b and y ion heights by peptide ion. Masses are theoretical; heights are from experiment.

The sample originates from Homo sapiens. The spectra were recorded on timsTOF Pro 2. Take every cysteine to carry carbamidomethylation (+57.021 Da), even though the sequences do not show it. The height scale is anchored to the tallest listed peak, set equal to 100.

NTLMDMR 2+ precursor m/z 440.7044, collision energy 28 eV
306.16 71 y2
421.19 45 y3
552.23 73 y4
665.31 100 y5
766.36 35 y6

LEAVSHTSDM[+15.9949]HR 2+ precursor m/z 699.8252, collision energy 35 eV
459.21 97 y3
637.33 24 b6
661.27 61 y5
738.38 100 b7
762.32 44 y6
899.38 91 y7
940.44 53 b9
986.41 43 y8

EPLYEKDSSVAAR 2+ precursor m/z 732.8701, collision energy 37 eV
317.19 100 y3
590.33 96 y6
705.35 50 y7
833.45 80 y8
875.41 87 b7
962.49 63 y9
1125.55 61 y10
1238.64 15 y11